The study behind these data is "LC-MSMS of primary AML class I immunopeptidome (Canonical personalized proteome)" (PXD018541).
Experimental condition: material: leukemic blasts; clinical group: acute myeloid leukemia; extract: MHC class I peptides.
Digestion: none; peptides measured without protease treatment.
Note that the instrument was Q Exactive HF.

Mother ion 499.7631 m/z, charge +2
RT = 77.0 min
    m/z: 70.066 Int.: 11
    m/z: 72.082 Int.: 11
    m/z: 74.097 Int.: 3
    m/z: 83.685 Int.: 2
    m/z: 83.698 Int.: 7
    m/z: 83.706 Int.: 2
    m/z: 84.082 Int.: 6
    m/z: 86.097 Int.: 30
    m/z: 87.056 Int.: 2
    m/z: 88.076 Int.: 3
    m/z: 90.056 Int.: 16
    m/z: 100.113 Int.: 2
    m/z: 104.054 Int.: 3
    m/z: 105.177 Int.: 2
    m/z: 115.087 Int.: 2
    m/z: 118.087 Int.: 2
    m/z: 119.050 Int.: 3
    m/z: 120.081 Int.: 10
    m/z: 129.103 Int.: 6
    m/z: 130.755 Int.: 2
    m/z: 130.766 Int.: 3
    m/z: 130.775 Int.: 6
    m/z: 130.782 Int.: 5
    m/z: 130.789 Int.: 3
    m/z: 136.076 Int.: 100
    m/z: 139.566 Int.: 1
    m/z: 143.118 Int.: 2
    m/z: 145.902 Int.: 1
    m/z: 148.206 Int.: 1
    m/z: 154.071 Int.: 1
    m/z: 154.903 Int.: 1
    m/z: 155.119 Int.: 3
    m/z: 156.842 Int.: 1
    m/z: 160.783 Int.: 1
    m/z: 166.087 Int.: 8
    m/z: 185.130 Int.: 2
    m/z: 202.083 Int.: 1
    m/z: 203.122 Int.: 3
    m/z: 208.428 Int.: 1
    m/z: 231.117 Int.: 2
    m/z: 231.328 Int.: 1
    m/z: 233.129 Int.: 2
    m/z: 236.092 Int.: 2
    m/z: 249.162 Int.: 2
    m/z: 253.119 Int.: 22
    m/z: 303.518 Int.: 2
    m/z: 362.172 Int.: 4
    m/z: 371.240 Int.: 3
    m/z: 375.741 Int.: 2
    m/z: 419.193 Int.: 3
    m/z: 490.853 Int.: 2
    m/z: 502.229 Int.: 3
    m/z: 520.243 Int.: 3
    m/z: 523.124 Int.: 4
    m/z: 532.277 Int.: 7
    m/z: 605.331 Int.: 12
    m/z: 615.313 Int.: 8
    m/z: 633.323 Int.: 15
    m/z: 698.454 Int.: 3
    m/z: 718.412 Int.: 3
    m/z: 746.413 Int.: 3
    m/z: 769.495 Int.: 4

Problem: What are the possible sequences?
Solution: TPYTGILYA (prob. 0.95)

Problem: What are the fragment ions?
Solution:
136.076: immonium Y
86.097: immonium L/I
253.119: y2
90.056: y1
633.323: b6
605.331: a6
70.066: immonium P
615.313: b6-H2O
532.277: int. PYTGI
362.172: b3
520.243: b5
746.413: b7
419.193: int. PYTG
502.229: b5-H2O
718.412: a7

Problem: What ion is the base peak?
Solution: At m/z 136.076 the ion is immonium Y, which denotes the immonium ion of tyrosine.

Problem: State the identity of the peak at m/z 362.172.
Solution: The signal at m/z 362.172 corresponds to b3, namely the first 3 residues (TPY), charge 1+.